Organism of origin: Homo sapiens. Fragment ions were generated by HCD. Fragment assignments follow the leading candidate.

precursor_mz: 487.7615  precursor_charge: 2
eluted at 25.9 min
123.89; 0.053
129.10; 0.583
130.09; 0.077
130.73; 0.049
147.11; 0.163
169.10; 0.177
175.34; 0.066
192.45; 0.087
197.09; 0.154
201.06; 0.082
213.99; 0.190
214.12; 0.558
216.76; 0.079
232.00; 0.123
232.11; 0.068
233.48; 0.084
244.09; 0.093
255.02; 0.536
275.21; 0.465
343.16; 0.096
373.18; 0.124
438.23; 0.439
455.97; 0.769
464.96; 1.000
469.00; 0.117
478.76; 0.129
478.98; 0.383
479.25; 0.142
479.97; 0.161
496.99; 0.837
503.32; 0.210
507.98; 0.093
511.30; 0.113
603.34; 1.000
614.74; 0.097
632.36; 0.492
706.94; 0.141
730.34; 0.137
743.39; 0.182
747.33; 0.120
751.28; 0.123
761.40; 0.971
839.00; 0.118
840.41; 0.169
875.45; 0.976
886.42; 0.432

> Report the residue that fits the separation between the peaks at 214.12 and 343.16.
The separation is 129.04, consistent with glutamate (E) at residue mass 129.04.

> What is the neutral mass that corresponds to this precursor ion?
By the relation M = (m/z − 1.00728) × 2, M is 973.508 Da.

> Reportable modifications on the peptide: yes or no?
None to report.

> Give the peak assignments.
147.11 y1 | 275.21 y2 | 503.32 y4 | 632.36 y5 | 761.40 y6 | 875.45 y7 | 438.23 y7++ | 214.12 b2 | 343.16 b3 | 129.10 y1-H2O | 130.09 y1-NH3 | 743.39 y6-H2O | 197.09 b2-NH3 | 478.76 prec-H2O++ | 479.25 prec-NH3++

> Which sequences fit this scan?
{"VNEELDKK": "99%"}

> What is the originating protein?
Platelet-activating factor acetylhydrolase IB subunit beta (PAFAH1B1, P43034), residues 39 to 46.

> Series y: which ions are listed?
y1, y2, y4, y5, y6 and y7.